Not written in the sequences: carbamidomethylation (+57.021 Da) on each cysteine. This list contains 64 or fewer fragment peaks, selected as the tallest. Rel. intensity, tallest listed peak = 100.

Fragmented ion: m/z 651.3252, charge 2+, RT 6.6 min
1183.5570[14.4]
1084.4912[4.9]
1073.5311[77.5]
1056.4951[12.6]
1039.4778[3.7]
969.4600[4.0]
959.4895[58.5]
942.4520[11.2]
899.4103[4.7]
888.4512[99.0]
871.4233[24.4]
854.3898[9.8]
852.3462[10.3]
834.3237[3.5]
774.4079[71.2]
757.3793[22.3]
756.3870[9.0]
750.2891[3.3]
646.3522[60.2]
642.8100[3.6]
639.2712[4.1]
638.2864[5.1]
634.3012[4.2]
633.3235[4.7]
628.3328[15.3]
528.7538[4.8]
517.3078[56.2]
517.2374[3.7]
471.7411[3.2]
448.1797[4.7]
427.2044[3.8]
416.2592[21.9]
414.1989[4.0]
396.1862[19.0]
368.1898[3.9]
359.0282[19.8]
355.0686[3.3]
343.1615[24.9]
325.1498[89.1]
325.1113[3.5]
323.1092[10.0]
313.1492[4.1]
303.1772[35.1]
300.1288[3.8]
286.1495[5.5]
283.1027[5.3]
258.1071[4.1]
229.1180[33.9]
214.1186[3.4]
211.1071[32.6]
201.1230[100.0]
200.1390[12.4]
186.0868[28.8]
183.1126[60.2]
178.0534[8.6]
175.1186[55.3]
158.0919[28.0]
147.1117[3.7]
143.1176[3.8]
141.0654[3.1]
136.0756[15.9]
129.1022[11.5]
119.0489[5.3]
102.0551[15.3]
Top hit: Q(deam)VNANQETLQR
Match confidence: 99%
Mods: deamidation on Q1
Formula: C52H88N18O21
Explained intensity: 76%
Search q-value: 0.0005
From protein: Vacuolar proton translocating ATPase 100 kDa subunit (vatM, Q54E04)
Protein positions: 116-126
Taxon: Dictyostelium discoideum
Order taken from the database: Q1-V2
What each peak is:
175.1186 y1+
303.1772 y2+
416.2592 y3+
517.3078 y4+
646.3522 y5+
774.4079 y6+
888.4512 y7+
959.4895 y8+
1073.5311 y9+
229.1180 b2+
343.1615 b3+
414.1989 b4+
158.0919 y1-NH3+
286.1495 y2-NH3+
757.3793 y6-NH3+
871.4233 y7-NH3+
528.7538 y9-NH3++
211.1071 b2-H2O+
325.1498 b3-H2O+
396.1862 b4-H2O+
638.2864 b6-H2O+
639.2712 b6-NH3+
102.0551 a1+
201.1230 a2+
642.8100 prec-NH3++
186.0868 int. NA
214.1186 int. VN
258.1071 int. QE
300.1288 int. NAN

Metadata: The study covers Dictyostelium discoideum and Salmonella enterica subsp. enterica serovar Typhimurium str. 14028S. Sample details: fraction: gel slice 1. Protein cleavage by trypsin. The instrument in this experiment was Q Exactive; ions were fragmented by HCD.